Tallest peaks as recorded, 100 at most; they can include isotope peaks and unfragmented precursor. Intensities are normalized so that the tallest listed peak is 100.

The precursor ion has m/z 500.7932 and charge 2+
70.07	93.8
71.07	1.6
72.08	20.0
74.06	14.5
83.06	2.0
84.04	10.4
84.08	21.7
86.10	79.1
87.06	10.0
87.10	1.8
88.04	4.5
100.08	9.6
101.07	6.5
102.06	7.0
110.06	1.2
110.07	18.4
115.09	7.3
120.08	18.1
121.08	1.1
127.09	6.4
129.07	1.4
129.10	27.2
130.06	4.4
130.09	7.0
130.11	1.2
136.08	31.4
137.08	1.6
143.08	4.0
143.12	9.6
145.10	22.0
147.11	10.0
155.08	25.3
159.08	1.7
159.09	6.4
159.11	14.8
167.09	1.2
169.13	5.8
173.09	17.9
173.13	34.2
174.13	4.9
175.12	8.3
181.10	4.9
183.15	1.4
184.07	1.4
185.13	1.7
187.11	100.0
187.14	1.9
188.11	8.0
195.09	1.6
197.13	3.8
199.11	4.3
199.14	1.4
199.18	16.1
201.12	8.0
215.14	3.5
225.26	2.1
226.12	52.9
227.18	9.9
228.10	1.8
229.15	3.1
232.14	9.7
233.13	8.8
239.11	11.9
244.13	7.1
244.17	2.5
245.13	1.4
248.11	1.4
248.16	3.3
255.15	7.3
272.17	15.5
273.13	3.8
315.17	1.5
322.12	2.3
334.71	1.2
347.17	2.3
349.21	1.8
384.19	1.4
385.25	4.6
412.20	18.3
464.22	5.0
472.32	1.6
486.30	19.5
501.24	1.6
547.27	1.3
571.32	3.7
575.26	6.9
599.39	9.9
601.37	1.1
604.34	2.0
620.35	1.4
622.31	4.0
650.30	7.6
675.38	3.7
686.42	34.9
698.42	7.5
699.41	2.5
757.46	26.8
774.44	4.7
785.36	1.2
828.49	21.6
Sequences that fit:
1. ATAASLTIPR (0.99)
Modified residues: none | Calculated monoisotopic mass: 999.5713 Da | Bond coverage: 8 of 9 | Protein match: Tapasin (Tapbp, Q9R233) | Stretches of unproven order: A1-T2
Fragment assignments: 70.07: imm. P; 71.07: imm. P isotope; 74.06: imm. T; 86.10: imm. L/I; 87.10: imm. L/I isotope; 115.09: int(AA-CO); 143.08: int(AA); 145.10: a2; 155.08: b2-H2O; 159.08: int(AS); 173.09: b2; 173.13: int(SL-CO); 174.13: int(SL-CO) isotope; 175.12: y1; 187.14: int(LT-CO); 197.13: int(LT-H2O); 201.12: int(SL); 215.14: int(LT); 226.12: b3-H2O; 244.13: b3; 245.13: b3 isotope; 255.15: y2-NH3; 272.17: y2; 315.17: b4; 334.71: y6-H2O++; 385.25: y3; 486.30: y4; 599.39: y5; 686.42: y6; 757.46: y7; 828.49: y8

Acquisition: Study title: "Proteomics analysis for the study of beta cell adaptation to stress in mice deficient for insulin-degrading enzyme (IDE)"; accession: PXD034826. Sample source (organism): Mus musculus. Experimental condition: strain: NOD; material: pancreatic islets. The protein sample was treated with trypsin for digestion. What were the spectra measured on? timsTOF. Where isotope peaks gave a fragment's charge, it was converted to its singly charged m/z.